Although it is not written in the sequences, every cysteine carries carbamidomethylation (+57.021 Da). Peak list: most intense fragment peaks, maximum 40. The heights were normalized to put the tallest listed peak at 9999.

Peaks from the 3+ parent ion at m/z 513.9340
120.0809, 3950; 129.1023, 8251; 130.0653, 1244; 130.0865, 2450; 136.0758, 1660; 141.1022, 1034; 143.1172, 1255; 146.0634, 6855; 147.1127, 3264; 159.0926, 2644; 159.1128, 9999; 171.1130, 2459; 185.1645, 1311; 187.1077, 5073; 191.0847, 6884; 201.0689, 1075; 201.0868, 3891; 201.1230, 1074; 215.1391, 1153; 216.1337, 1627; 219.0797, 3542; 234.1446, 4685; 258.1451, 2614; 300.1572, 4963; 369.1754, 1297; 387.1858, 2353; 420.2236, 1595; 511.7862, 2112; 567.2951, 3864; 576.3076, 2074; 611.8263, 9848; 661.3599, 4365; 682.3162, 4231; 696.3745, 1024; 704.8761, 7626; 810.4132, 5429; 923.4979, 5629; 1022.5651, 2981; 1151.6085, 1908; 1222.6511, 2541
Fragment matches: 120.0809 -> F immonium; 129.1023 -> y1-H2O; 130.0865 -> y1-NH3; 143.1172 -> internal VA-CO; 147.1127 -> y1; 159.0926 -> W immonium; 159.1128 -> internal SV-CO; 171.1130 -> internal VA; 187.1077 -> internal SV; 191.0847 -> a2; 201.0689 -> b2-H2O; 201.0868 -> internal AE; 216.1337 -> y2-H2O; 219.0797 -> b2; 234.1446 -> y2; 258.1451 -> internal SVA; 300.1572 -> internal VAE; 387.1858 -> internal SVAE; 420.2236 -> y3; 511.7862 -> y8++; 567.2951 -> y4; 576.3076 -> y9++; 611.8263 -> y10++; 661.3599 -> y11++; 682.3162 -> y5; 704.8761 -> y12++; 810.4132 -> y6; 923.4979 -> y7; 1022.5651 -> y8; 1151.6085 -> y9; 1222.6511 -> y10
Leading candidate: MSVAEVLKDFWSK
Est. probability: 0.99
Not ruled out: none in contention
Modifications: none; Molecular formula: C71H110N16O20S; Monoisotopic mass: 1538.7803 Da; Bond coverage: 12 of 12; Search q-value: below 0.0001; Protein: phosphoglucomutase (alpha-D-glucose-1,6-bisphosphate-dependent) (NEMVEDRAFT_v1g235307, A7SDH5); Residues: 407-419; Organism: Nematostella vectensis

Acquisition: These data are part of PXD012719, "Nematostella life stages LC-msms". The material is from Nematostella vectensis. Protein cleavage by trypsin. The measurements used Q Exactive as the mass spectrometer and HCD for fragmentation.